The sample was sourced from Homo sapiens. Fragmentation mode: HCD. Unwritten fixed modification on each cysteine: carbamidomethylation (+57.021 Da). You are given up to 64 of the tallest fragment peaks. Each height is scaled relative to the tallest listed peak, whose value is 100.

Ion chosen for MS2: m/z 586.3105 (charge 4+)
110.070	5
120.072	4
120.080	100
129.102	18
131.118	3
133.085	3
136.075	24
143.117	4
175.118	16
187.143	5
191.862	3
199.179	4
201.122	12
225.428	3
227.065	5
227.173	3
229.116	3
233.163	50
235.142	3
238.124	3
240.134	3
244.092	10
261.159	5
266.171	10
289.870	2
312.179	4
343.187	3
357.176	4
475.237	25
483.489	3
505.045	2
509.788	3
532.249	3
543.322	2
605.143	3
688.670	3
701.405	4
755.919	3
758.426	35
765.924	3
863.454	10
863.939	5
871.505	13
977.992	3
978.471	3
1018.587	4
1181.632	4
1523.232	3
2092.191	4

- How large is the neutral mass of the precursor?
  Mass (neutral) 2341.213 Da, computed as (m/z − 1.00728) × 4.

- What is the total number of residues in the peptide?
  19 amino acid residues.

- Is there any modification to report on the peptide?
  No reportable modification.

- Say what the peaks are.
  immonium F at 120.080; a2 at 233.163; y6 at 758.426; y3 at 475.237; immonium Y at 136.075; y1 at 175.118; y7 at 871.505; internal DI-CO at 201.122; internal QD at 244.092; y14²⁺ at 863.454; b2 at 261.159; immonium H at 110.070; internal LI-CO at 199.179; y2 at 312.179; y9 at 1181.632; y8 at 1018.587; y5 at 701.405; internal LQD at 357.176; internal DI at 229.116; y8²⁺ at 509.788; internal LI at 227.173; y3²⁺ at 238.124

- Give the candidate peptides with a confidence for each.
  FLQDITDAEKYFIGLIYHR [99%]

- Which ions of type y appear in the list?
  y1, y2, y3, y5, y6, y7, y8, y9 and y14.